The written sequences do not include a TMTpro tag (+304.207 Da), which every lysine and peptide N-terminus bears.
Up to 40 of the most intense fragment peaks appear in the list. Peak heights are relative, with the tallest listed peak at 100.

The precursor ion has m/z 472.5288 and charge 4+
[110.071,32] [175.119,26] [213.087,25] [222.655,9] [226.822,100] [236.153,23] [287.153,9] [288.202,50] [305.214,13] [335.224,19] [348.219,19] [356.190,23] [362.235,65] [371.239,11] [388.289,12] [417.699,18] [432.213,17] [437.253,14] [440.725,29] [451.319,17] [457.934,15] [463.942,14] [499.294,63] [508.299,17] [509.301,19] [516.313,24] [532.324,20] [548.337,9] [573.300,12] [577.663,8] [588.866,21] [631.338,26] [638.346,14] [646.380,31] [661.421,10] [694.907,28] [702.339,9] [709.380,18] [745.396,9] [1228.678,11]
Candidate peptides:
1. GHPDLKDVEIR | 99%
Modifications: only the fixed ones
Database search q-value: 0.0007
Organism: Bdellovibrio bacteriovorus
Marked peaks:
imm H 110.071
y1 175.119
PD internal 213.087
y2 288.202
intact tag 305.214
b4++ 356.190
b1 362.235
b7+++ 457.934
b2 499.294
y4 516.313
y6++ 532.324
KD internal 548.337
y7++ 588.866
y5 631.338
y8++ 646.380
DLK internal 661.421
y9++ 694.907

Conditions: This sample is of Bdellovibrio bacteriovorus HD100 origin. Recorded for this sample: strain: HD100 and K-12 MG1655; material: cell pellet; genotype: wild type; medium: Ca/HEPES buffer. Digested with trypsin. Spectra were acquired on Orbitrap Fusion Lumos.